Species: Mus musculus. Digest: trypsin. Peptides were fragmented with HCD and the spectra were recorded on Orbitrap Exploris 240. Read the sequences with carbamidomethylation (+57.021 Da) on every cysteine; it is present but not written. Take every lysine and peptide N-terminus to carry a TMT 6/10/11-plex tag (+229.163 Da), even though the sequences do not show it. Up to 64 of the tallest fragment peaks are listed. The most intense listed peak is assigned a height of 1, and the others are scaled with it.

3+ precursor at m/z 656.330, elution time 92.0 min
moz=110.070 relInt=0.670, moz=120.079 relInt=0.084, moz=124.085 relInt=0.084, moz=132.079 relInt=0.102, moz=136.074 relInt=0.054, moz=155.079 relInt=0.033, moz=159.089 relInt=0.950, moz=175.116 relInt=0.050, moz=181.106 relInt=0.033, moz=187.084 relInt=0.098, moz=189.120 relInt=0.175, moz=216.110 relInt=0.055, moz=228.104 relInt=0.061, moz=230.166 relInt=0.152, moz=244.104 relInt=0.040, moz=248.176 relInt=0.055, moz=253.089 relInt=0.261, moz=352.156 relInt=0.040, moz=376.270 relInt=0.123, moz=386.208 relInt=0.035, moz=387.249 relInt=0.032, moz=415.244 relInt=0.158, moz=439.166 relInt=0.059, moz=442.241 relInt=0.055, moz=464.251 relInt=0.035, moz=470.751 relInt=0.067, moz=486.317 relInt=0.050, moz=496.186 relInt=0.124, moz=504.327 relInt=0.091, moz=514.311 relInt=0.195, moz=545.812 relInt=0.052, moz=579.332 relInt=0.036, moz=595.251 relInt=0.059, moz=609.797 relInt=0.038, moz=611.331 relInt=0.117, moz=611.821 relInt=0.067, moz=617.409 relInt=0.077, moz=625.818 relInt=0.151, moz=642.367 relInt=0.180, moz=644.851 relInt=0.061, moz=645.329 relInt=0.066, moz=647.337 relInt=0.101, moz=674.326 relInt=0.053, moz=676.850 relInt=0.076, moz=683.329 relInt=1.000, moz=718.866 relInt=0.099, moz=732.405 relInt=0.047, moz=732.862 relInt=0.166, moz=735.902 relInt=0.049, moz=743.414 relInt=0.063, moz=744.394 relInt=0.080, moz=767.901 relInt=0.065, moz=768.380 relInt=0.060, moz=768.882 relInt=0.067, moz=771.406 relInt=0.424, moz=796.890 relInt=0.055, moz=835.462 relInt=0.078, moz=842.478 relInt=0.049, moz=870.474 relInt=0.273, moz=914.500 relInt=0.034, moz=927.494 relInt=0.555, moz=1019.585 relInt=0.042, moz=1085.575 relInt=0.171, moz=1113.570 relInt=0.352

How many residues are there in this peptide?
Peptide length = 16 residues.

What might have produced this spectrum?
- GQVQEVGWHDVAGWLG	firm, 99%

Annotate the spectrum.
683.329 -> b10 2+ | 159.089 -> immonium W | 110.070 -> immonium H | 927.494 -> b7 | 771.406 -> b5 | 1113.570 -> b8 | 870.474 -> b6 | 253.089 -> HD internal | 514.311 -> b3 | 642.367 -> b4 | 189.120 -> y2 | 1085.575 -> a8 | 732.862 -> b11 2+ | 415.244 -> b2 | 230.166 -> whole tag | 625.818 -> b9 2+ | 496.186 -> GWHD internal | 768.882 -> b12 2+ iso1 | 743.414 -> a5 | 768.380 -> b12 2+ | 439.166 -> WHD internal | 796.890 -> b13 2+ | 216.110 -> GW-CO internal | 674.326 -> b10-H2O 2+ | 486.317 -> a3 | 842.478 -> a6 | 352.156 -> HDV internal | 244.104 -> GW internal | 387.249 -> a2

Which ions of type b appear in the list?
b2, b3, b4, b5, b6, b7, b8, b9, b10, b11, b12 and b13.